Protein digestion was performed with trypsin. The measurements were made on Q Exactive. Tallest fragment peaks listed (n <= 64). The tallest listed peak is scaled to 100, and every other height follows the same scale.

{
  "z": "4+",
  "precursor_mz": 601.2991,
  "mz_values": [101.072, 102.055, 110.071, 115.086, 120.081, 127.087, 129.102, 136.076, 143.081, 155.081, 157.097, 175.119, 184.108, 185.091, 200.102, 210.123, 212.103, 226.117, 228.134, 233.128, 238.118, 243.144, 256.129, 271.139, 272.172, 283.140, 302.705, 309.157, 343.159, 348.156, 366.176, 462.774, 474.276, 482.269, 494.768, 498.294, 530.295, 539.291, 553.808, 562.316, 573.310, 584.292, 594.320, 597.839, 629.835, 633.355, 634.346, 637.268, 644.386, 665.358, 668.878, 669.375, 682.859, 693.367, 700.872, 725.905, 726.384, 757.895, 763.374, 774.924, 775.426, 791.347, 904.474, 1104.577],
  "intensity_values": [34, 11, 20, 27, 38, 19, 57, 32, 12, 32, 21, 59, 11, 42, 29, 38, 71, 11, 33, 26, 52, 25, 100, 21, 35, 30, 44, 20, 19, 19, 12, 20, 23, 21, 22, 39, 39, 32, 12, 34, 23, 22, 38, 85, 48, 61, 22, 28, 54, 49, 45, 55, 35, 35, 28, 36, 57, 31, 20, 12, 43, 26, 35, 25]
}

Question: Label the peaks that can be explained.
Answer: {"y1 +R": 175.119, "y2 +P": 272.172, "y9++": 494.768, "y10++ +A": 530.295, "y11++ +Q": 594.320, "y12++ +A": 629.835, "y13++ +A": 665.358, "y14++ +A": 700.872, "y15++ +N": 757.895, "b2 +KN": 243.144, "b6": 637.268, "b8 +PG": 791.347, "y9-CH4SO++": 462.774, "y10-CH4SO++": 498.294, "y11-CH4SO++": 562.316, "y12-CH4SO++": 597.839, "y13-CH4SO++": 633.355, "y14-CH4SO++": 668.878, "b2-NH3": 226.117, "b5-H3PO4": 482.269, "b6-H3PO4": 539.291, "b8-H3PO4": 693.367, "b10-H3PO4": 904.474, "int(GPG)": 212.103, "int(VAG)": 228.134, "int(AAQ)": 271.139, "int(PNA)": 283.140, "int(GPGP)": 309.157, "int(PGPN)": 366.176, "imm(Q)": 101.072, "y14-CH4SO++ M+1": 669.375}

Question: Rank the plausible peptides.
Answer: KNS[+79.9663]VAGPGPNAAAQAAVTAAM[+15.9949]RPR (confidence 99%)

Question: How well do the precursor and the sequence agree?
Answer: Referenced to the computed m/z of 601.2994, the error is -0.5 ppm.

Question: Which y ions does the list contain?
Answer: y1, y2, y9, y10, y11, y12, y13, y14 and y15.

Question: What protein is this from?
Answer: C2H2 transcription factor (NCU09496, Q7S009), residues 145 to 168.

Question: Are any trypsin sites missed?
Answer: The chain stayed uncut after K1, which makes 1.